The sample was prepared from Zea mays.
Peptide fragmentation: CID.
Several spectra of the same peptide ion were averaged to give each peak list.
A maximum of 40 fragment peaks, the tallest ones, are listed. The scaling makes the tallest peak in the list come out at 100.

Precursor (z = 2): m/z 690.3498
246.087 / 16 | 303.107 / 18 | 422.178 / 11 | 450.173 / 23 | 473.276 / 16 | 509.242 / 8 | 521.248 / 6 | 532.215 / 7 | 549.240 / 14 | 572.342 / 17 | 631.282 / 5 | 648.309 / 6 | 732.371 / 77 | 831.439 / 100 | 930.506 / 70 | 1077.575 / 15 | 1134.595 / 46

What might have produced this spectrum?
NMGFVVC(+57.02)VANIR, very strong, 99%

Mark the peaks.
- 831.44: y7
- 732.37: y6
- 930.51: y8
- 1134.60: y10
- 450.17: b4
- 303.11: b3
- 572.34: y5
- 246.09: b2
- 473.28: y4
- 1077.58: y9
- 549.24: b5
- 422.18: a4
- 532.22: b5-NH3
- 521.25: a5
- 648.31: b6
- 631.28: b6-NH3

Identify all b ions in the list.
b2, b3, b4, b5 and b6.

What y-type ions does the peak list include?
y4, y5, y6, y7, y8, y9 and y10.

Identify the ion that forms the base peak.
The ion y7 accounts for m/z 831.439: the last 7 residues (VCVANIR), charge 1+.

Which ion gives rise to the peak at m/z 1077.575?
For m/z 1077.575, the assignment is y9: the last 9 residues (FVVCVANIR), charge 1+.